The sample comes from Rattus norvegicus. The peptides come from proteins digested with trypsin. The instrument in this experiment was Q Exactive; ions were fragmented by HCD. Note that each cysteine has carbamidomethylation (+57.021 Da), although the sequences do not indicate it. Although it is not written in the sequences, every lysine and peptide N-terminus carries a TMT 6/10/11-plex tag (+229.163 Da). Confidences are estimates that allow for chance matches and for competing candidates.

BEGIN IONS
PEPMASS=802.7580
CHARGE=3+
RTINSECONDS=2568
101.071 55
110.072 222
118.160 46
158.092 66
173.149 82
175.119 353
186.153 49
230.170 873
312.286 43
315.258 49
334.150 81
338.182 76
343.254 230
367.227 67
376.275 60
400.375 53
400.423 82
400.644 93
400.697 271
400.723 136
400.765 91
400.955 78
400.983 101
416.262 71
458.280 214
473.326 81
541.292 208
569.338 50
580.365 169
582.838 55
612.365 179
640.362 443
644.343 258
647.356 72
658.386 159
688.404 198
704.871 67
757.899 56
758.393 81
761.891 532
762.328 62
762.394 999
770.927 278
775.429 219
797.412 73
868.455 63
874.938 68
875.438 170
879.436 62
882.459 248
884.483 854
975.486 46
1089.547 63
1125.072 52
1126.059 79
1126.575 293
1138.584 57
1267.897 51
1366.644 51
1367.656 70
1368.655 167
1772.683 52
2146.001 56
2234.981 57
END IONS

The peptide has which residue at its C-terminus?
Arginine [R].

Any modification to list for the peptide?
None.

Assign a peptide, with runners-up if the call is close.
LDADKYENDPELEQIR
Probability: 99%

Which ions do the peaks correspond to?
230.170: intact tag
884.483: y7
761.891: b9++
175.119: y1
644.343: b4
343.254: b1
458.280: b2
658.386: y5
647.356: b7++
416.262: y3
874.938: b11++
158.092: y1-NH3
101.071: Imm-Q
582.838: b6++
315.258: a1

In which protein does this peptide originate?
Acireductone dioxygenase (Adi1, Q562C9), residues 41 to 56.

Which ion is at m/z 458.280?
The ion b2 accounts for m/z 458.280: the first 2 residues (LD), charge 1+.